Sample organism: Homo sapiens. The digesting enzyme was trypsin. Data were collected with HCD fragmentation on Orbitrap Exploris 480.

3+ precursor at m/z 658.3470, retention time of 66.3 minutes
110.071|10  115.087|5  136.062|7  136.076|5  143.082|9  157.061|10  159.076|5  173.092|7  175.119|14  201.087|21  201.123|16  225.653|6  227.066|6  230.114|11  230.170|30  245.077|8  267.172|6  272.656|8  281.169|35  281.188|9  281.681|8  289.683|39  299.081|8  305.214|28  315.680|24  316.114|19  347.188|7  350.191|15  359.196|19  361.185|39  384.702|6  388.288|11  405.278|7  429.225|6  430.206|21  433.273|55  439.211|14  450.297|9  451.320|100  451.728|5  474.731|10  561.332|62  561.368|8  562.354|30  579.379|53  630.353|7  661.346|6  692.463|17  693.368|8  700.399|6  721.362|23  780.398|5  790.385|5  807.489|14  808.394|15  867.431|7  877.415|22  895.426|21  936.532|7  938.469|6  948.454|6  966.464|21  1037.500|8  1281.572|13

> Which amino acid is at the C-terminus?
Lysine (K)

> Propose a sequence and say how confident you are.
[TMTpro]-QQC[Carbamidomethyl]SSAAEDLQK[TMTpro]
Match probability: 99%

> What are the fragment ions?
internal AA-28 = 115.087; internal AA = 143.082; internal SA = 159.076; internal AE-28 = 173.092; internal AE = 201.087; internal ED-18 = 227.066; internal SAA = 230.114; internal ED = 245.077; y2-17^2 = 281.681; cleaved tag = 305.214; internal AED = 316.114; a1 = 405.278; b1 = 433.273; y1 = 451.320; b2 = 561.332; y2-18 = 561.368; y2-17 = 562.354; y2 = 579.379; y3 = 692.463; a3 = 693.368; b3 = 721.362; a4 = 780.398; b4-18 = 790.385; y4 = 807.489; b4 = 808.394; a5 = 867.431; b5-18 = 877.415; b5 = 895.426; y5 = 936.532; a6 = 938.469; b6-18 = 948.454; b6 = 966.464; b7 = 1037.500; b9 = 1281.572

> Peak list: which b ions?
b1, b2, b3, b4, b5, b6, b7 and b9.

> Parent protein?
EVI5-like protein (EVI5L, Q96CN4), residues 424 to 435.

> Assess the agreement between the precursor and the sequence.
Error +0.5 ppm vs. calculated m/z 658.3466.